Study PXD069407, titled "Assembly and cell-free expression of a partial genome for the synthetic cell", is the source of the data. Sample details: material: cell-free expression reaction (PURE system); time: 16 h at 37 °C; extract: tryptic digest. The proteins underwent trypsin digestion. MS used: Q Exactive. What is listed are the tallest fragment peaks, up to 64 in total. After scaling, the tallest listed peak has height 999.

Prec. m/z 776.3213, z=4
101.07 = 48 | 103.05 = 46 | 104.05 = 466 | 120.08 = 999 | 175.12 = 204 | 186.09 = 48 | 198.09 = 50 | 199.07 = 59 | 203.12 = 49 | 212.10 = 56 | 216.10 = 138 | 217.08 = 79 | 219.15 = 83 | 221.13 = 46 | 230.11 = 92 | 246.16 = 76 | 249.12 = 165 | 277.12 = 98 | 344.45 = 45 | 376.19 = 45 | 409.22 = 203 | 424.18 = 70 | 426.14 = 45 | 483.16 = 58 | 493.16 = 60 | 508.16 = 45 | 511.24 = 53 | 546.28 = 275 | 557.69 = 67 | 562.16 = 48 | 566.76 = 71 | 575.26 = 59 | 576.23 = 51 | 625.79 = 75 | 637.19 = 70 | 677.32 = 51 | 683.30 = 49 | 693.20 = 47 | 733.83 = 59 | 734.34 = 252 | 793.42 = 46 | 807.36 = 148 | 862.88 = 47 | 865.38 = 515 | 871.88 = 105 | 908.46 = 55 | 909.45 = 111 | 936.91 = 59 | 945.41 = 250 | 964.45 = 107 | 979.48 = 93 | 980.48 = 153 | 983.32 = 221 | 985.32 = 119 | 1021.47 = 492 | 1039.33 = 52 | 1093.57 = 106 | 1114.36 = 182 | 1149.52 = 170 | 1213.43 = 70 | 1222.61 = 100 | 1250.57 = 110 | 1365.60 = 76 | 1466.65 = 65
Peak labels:
m/z 120.08: imm F
m/z 865.38: y7
m/z 1021.47: y9
m/z 104.05: imm M
m/z 546.28: y4
m/z 734.34: y6
m/z 945.41: y16++
m/z 983.32: b6
m/z 175.12: y1
m/z 409.22: y3
m/z 1114.36: b7
m/z 1149.52: y10
m/z 249.12: internal-FT
m/z 807.36: y14++
m/z 216.10: internal-TN
m/z 1250.57: y11
m/z 964.45: y8
m/z 871.88: y15++
m/z 277.12: internal-FE
m/z 230.11: internal-TQ
m/z 217.08: internal-TD
m/z 1365.60: y12
m/z 246.16: y2
m/z 625.79: y11++
m/z 566.76: y10-NH3++
m/z 637.19: b3
m/z 1213.43: b8
m/z 424.18: internal-FEF
m/z 1466.65: y13
m/z 199.07: internal-TD-H2O
m/z 936.91: y16-NH3++
m/z 733.83: y13++
m/z 575.26: y10++
m/z 212.10: internal-TQ-H2O
m/z 511.24: y9++
m/z 677.32: y5
m/z 198.09: internal-TN-H2O
m/z 683.30: y12++
m/z 101.07: imm Q
m/z 862.88: y15-H2O++
m/z 221.13: internal-FT-CO
m/z 376.19: internal-VFE
Suggested sequence: C[Glutathione]DLMTNMVFEFTDTQGVMGMHYAR
ID confidence: 85%
Also possible: none of these (15%)
Molecular formula: C129H196N34O43S6; Calculated monoisotopic mass: 3101.2520 Da; Share of listed intensity explained: 81%; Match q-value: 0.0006; From protein: Glycine--tRNA ligase beta subunit (glyS, P67031); Residues whose order the peaks leave open: C1-L3, M4-N6